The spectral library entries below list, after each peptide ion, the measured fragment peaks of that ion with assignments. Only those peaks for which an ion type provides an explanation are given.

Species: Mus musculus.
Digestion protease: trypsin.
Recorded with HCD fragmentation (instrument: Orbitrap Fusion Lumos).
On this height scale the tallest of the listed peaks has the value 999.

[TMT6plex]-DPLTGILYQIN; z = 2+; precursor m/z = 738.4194
133.060 137 y1
136.075 399 Imm-Y
229.118 34 y2-17
230.170 160 whole tag
246.144 57 y2
292.129 124 internal YQ
345.197 194 b1
356.193 42 y3-18
405.213 44 internal LYQ
442.250 52 b2
527.339 50 a3
555.334 131 b3
638.370 38 b4-18
656.381 115 b4
695.391 75 b5-18
713.403 895 b5
798.492 281 a6
826.487 999 b6
911.577 52 a7
939.571 659 b7
1074.637 48 a8
1102.634 140 b8
1230.692 56 b9
Chance of being right: 0.99

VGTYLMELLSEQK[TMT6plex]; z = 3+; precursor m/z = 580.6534
136.076 218 Imm-Y
189.087 133 internal SE-28
217.082 90 internal SE
230.170 253 whole tag
244.157 95 y2-17(2+)
249.160 57 internal YL-28
258.145 61 b3
261.090 167 internal ME
277.155 87 internal YL
304.129 163 internal GTY-18
322.140 68 internal GTY
374.174 174 internal LME
376.276 905 y1
435.224 93 internal GTYL
486.324 65 y2-18
487.308 361 y2-17
504.334 868 y2
516.281 72 b5-18
615.367 129 y3-18
633.377 334 y3
647.323 60 b6-18
702.399 110 y4-18
703.384 90 y4-17
720.409 999 y4
776.365 156 b7-18
794.374 65 b7
815.482 61 y5-18
833.493 187 y5
Chance of being right: 0.99